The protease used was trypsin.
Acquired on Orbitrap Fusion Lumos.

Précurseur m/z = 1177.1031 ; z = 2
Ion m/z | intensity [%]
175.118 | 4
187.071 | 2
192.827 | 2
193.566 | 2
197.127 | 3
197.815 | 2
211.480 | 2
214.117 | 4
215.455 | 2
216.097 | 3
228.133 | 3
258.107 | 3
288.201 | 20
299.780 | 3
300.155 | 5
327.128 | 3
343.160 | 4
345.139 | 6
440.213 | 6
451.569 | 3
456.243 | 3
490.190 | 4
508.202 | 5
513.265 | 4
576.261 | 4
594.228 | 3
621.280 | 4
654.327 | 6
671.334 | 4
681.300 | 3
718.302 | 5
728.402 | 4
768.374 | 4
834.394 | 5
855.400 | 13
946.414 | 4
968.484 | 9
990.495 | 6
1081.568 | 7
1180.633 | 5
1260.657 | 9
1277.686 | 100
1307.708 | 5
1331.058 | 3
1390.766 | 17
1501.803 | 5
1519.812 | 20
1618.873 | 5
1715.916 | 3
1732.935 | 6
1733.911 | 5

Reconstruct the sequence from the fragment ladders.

With a charge of 2+, the precursor at m/z 1177.1031 amounts to 2352.192 Da as a neutral molecule.

y ions: C-terminus first, starting mass water plus a proton (19.018):
y1 175.118: +156.100 = R
y2 288.201: +113.083 = L/I
y? 654.327: +366.126 = residues not identified by this step
y? 768.374: +114.047 = N
y? 855.400: +87.026 = S
y? 968.484: +113.084 = L/I
y? 1081.568: +113.084 = L/I
y? 1180.633: +99.065 = V
y? 1277.686: +97.053 = P
y? 1390.766: +113.080 = L/I
y? 1519.812: +129.046 = E
y? 1618.873: +99.061 = V
y? 1732.935: +114.062 = N
Delta mass, final y ion to intact peptide (MH+): 620.26 = residues not identified by this step

b series, N-terminal residue first, counted from a proton (1.007):
b? 508.202: +507.195 = residues not identified by this step
b? 621.280: +113.078 = L/I
b? 834.394: +213.114 = possibly G + R, or N + V

These steps get as far as {507.195}LNVELPVLLSN{366.126}LR, leaving the gaps open. Leu and Ile weigh the same, so both are written L.

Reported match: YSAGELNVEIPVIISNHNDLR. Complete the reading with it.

The gap of 507.195 is YSAGE, calculated 507.197.
The gap of 366.126 is HND, calculated 366.129.
The peptide's calculated mass is 2352.207 Da.

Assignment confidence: 99%
What each peak is: y1 175.118; y2 288.201; y5 654.327; y6 768.374; y7 855.400; y8 968.484; y9 1081.568; y10 1180.633; y11 1277.686; y12 1390.766; y13 1519.812; y14 1618.873; y15 1732.935; b5 508.202; b6 621.280; b8 834.394; y11-NH3 1260.657; y13-H2O 1501.803; b5-H2O 490.190; b7-NH3 718.302; b9-NH3 946.414; int GE 187.071; int PV 197.127; int NV 214.117; int SAG 216.097; int LN 228.133; int AGE 258.107; int GEL 300.155; int NVE 343.160; int SAGE 345.139; int ELNV 456.243